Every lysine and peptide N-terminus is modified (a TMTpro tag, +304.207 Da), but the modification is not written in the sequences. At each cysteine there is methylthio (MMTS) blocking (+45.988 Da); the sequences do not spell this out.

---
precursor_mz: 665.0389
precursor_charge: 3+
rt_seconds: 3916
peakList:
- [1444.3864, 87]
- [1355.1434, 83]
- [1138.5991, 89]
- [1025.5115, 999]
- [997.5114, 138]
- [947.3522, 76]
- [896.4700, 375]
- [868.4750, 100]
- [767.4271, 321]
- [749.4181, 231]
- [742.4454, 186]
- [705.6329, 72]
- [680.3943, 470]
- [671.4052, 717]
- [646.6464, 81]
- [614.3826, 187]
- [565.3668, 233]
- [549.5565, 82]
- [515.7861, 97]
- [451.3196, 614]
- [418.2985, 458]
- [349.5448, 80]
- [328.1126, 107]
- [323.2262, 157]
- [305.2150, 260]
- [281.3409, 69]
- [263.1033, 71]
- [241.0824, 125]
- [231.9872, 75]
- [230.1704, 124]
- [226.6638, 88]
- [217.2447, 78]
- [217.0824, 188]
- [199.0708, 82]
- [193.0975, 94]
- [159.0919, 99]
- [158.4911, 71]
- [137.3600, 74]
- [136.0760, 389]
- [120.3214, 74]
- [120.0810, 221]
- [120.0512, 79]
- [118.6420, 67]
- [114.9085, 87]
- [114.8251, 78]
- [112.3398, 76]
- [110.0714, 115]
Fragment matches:
y1 +K 451.32
y2 +Y 614.38
y3 +G 671.41
y4 +A 742.45
b1 +I 418.30
b2 +F 565.37
b3 +D 680.39
b4 +S 767.43
b5 +E 896.47
b6 +E 1025.51
b7 +I 1138.60
b4-18 749.42
a5 868.48
a6 997.51
internal-SE-18 199.07
internal-SE 217.08
internal-FD 263.10
immonium F 120.08
immonium Y 136.08
tag ion 305.22
Ranked matches:
* IFDSEEILAGYK | 0.99
Modified residues: only the fixed ones | Molecular formula: C80[13C]14H147N15[15N]4O27 | Calculated mass: 1992.1065 Da | Precursor mass error: -5.8 ppm | Share of listed intensity explained: 73% | Bonds covered: 11 of 11 | Protein's organism: Homo sapiens | Order taken from the database: none

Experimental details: The biological material was derived from Homo sapiens. Sample conditions: strain: LNCaP; material: nuclear lysate. Cleaved with trypsin. Acquired on Orbitrap Exploris 480 with HCD.